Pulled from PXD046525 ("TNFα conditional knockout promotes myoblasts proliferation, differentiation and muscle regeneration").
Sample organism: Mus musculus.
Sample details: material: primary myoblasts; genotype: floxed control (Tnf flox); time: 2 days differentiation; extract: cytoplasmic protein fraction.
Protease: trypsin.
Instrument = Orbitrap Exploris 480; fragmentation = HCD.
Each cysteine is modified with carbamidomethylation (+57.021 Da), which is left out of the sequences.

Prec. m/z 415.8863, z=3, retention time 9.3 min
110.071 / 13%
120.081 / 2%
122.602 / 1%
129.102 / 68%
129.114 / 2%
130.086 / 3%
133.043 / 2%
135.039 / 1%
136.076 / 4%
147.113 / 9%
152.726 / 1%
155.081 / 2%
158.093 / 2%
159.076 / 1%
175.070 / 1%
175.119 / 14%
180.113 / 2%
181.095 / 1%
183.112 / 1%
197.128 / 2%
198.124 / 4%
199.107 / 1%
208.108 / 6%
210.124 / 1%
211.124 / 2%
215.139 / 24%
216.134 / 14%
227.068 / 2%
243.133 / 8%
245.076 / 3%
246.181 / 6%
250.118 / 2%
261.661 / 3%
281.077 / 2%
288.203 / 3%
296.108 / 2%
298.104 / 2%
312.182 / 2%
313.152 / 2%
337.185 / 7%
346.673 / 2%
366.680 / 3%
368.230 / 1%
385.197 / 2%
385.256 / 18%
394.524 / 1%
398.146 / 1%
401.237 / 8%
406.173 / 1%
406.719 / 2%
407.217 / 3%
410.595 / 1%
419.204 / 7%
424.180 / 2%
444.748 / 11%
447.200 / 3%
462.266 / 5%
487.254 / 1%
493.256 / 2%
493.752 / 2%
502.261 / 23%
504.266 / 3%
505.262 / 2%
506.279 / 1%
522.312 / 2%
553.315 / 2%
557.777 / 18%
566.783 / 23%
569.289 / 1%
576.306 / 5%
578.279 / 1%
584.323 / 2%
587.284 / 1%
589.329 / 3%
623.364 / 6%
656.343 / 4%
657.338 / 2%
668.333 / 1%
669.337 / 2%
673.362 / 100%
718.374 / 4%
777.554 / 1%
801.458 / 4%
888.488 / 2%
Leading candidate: LEDSKPNSSLR (prob. 99%)
Modifications: none
Formula: C51H88N16O20
Calculated mass: 1244.6361 Da
Matched intensity: 55%
Backbone bonds with an ion: 9 of 10
Source protein: Expressed sequence AA414768 (AA414768, A0ABJ3HP67)
Organism: Mus musculus
Stretches of unproven order: none
Identified fragments: 673.362 [y6]; 215.139 [a2]; 566.783 [y10^2]; 502.261 [y9^2]; 557.777 [y10-H2O^2]; 175.119 [y1]; 216.134 [int(SK)]; 444.748 [y8^2]; 243.133 [b2]; 401.237 [y7^2]; 337.185 [y6^2]; 576.306 [y5]; 462.266 [y4]; 198.124 [int(SK-H2O)]; 801.458 [y7]; 288.203 [y2]; 245.076 [int(ED)]; 129.114 [imm R]; 158.093 [y1-NH3]; 227.068 [int(ED-H2O)]; 493.752 [y9-NH3^2]; 888.488 [y8]; 493.256 [y9-H2O^2]; 175.070 [int(SS)]